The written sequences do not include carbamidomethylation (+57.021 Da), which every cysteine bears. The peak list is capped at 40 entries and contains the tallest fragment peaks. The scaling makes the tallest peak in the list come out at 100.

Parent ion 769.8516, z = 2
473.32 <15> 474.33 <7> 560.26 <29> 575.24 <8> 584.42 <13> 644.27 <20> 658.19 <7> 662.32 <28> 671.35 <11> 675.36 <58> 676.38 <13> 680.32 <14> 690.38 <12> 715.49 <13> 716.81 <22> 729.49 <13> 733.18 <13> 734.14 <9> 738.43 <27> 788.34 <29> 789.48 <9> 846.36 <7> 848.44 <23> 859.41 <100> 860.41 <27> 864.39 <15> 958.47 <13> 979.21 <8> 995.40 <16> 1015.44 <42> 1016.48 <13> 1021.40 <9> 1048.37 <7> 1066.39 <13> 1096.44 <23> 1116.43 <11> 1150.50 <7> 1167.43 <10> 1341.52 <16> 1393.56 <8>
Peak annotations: 473.32 -> y4, 560.26 -> y5, 675.36 -> y6, 788.34 -> y7, 859.41 -> y8, 958.47 -> y9, 1015.44 -> y10, 1116.43 -> y11, 680.32 -> b7, 864.39 -> b9, 1066.39 -> b11, 658.19 -> y6-NH3, 662.32 -> b7-H2O, 846.36 -> b9-H2O, 1048.37 -> b11-H2O, 676.38 -> y6 isotope, 789.48 -> y7 isotope, 860.41 -> y8 isotope, 1016.48 -> y10 isotope
Candidates, best first: {"GYDSTGVAIDSPDNK": "99%"}
Mods: none | Elemental formula: C64H99N17O27 | Theoretical neutral mass: 1537.6896 Da | Error: -0.6 ppm | Explained intensity: 61% | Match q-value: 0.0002 | Measured neutral mass: 1537.689 Da | Residues the ladder does not order: G1-S4, P12-K15

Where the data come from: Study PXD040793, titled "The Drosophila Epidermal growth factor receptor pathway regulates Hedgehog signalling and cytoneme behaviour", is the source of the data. The sample comes from Drosophila melanogaster. Sample details: material: whole larvae; genotype: act-Gal4, Gal80ts > UAS-Ihog-RFP; treatment: RFP-Trap pull-down of Ihog-RFP; time: 18 h transgene expression; extract: RFP-Trap immunoprecipitate. The protein sample was treated with trypsin for digestion. Measured on LTQ Orbitrap Velos (CID). Fragment tolerance: 0.5 m/z.